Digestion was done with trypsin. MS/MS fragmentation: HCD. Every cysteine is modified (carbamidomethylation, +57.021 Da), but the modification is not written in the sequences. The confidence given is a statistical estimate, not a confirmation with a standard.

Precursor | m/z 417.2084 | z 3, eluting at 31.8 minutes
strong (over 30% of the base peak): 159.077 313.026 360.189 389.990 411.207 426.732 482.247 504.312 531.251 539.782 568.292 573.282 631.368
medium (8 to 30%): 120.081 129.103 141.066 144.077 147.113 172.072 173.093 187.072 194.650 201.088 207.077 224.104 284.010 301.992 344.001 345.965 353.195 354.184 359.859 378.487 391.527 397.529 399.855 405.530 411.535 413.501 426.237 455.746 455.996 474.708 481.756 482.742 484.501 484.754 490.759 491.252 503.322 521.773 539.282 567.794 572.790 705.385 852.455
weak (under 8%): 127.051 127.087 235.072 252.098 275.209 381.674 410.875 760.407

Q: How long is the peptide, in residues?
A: Its length is 11 residues.

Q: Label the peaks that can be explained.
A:
mz,ion
147.113,y1
275.209,y2
194.650,y3²⁺
503.322,y4
705.385,y6
353.195,y6²⁺
852.455,y7
426.732,y7²⁺
491.252,y8²⁺
539.782,y9²⁺
360.189,y9³⁺
568.292,y10²⁺
172.072,b2
129.103,y1-H2O
482.247,y8-H2O²⁺
482.742,y8-NH3²⁺
252.098,b3-NH3
144.077,a2
411.207,precursor-H2O³⁺
411.535,precursor-NH3³⁺
120.081,imm(F)

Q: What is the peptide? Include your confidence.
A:
1. NGPEFSN(+0.98)DIKK (confidence 0.99)